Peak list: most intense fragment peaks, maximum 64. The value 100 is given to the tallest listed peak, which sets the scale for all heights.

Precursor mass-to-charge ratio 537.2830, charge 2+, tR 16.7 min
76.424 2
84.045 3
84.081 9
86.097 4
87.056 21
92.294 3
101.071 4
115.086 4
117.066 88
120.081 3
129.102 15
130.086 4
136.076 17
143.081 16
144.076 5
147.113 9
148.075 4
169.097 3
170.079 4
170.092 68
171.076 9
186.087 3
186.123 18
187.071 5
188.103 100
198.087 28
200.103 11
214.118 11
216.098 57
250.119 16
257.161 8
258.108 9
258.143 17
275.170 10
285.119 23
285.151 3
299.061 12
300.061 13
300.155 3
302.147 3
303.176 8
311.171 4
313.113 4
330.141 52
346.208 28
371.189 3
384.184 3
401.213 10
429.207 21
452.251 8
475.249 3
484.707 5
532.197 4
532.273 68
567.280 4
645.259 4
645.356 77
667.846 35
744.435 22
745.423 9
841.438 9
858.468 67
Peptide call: SNNLLGEAQK
Chance of being right: 99%
PTMs: none
Precursor error: +0.1 ppm
Bonds covered: 6 of 9
Measured neutral mass: 1072.551 Da
Termini: one end was not made by the enzyme
Peak assignments: y1+ = 147.11, y2+ = 275.17, y3+ = 346.21, y4+ = 475.25, y5+ = 532.27, y6+ = 645.36, b4+ = 429.21, y1-H2O+ = 129.10, y1-NH3+ = 130.09, y2-H2O+ = 257.16, y2-NH3+ = 258.14, a4+ = 401.21, internal GEA = 258.11, internal LGE = 300.16, Imm-E-H2O = 84.05, Imm-K-NH3 = 84.08, Imm-L/I = 86.10, Imm-N = 87.06, Imm-Q = 101.07

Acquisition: The digesting enzyme was trypsin. The instrument was Q Exactive, and the fragmentation method was HCD.